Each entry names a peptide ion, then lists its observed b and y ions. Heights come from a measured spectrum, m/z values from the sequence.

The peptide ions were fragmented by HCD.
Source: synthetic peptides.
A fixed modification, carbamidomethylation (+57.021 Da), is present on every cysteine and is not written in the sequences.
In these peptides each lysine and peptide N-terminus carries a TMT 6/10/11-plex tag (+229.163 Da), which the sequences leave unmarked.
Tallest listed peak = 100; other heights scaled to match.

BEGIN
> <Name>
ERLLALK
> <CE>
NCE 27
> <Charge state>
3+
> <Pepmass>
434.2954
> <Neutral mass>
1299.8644
# m/e, Abund, Annotation
925.603, 7, b6
812.519, 7, b5
786.565, 16, y5
741.482, 4, b4
673.481, 25, y4
560.397, 91, y3
515.314, 3, b2
489.360, 100, y2
471.837, 17, y6++
463.305, 19, b6++
406.763, 22, b5++
376.276, 99, y1
371.245, 14, b4++
359.213, 9, b1
314.703, 11, b3++
280.702, 2, y3++
258.161, 54, b2++
245.184, 9, y2++
END

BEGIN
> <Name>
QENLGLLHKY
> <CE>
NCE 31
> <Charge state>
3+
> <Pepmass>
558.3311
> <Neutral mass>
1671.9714
# m/e, Abund, Annotation
997.588, 53, b7
959.588, 9, y6
902.566, 4, y5
884.504, 94, b6
789.482, 30, y4
771.420, 98, b5
714.398, 13, b4
676.398, 100, y3
658.382, 3, y9++
601.314, 34, b3
593.861, 2, y8++
567.827, 23, b8++
539.339, 85, y2
536.839, 2, y7++
487.271, 6, b2
480.297, 6, y6++
451.787, 5, y5++
395.245, 21, y4++
358.229, 3, b1
338.703, 67, y3++
END

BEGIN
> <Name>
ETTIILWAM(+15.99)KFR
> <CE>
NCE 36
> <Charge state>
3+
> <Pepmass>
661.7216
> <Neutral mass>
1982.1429
# m/e, Abund, Annotation
1309.765, 2, y8
1196.681, 4, y7
1157.677, 5, b8
1086.640, 5, b7
1083.597, 6, y6
905.023, 7, b11++
900.560, 70, b6
897.518, 10, y5
831.489, 4, b10++
826.481, 3, y4
812.976, 5, y11++
787.476, 92, b5
711.928, 1, y9++
679.445, 6, y3
674.392, 100, b4
655.386, 3, y8++
598.844, 2, y7++
561.308, 41, b3
542.302, 4, y6++
460.260, 12, b2
449.263, 2, y5++
413.744, 1, y4++
359.213, 26, b1
340.226, 12, y3++
322.187, 9, y2
175.119, 33, y1
END

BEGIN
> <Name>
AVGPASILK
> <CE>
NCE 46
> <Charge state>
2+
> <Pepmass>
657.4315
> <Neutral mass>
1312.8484
# m/e, Abund, Annotation
1013.656, 2, y8
938.587, 2, b8
914.587, 8, y7
857.566, 5, y6
825.503, 4, b7
760.513, 3, y5
712.419, 21, b6
689.476, 11, y4
625.387, 14, b5
602.444, 6, y3
554.350, 3, b4
489.360, 27, y2
457.297, 26, b3
400.276, 34, b2
376.276, 36, y1
301.207, 100, b1
END